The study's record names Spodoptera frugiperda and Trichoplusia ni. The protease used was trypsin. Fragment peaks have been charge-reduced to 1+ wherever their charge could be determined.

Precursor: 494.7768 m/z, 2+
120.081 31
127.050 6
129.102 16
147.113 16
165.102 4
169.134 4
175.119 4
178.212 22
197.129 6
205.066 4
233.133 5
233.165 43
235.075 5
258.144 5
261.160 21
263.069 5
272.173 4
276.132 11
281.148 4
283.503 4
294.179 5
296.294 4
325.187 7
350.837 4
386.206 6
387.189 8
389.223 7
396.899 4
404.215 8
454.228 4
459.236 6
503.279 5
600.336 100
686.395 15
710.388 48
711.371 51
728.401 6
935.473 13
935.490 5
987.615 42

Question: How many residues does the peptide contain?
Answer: 8 amino acid residues.

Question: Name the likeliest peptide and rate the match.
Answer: LFQPVQEK [firm]

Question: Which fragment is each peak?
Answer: 147.113 is y1; 404.215 is y3; 503.279 is y4; 600.336 is y5; 728.401 is y6; 261.160 is b2; 389.223 is b3; 129.102 is y1-H2O; 258.144 is y2-H2O; 386.206 is y3-H2O; 387.189 is y3-NH3; 710.388 is y6-H2O; 711.371 is y6-NH3; 233.165 is a2; 169.134 is int PV-CO; 197.129 is int PV; 325.187 is int QPV; 454.228 is int PVQE; 120.081 is Imm-F

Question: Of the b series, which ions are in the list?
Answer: b2 and b3.

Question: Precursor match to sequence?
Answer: From the calculated m/z, 494.7767, an error of +0.1 ppm follows.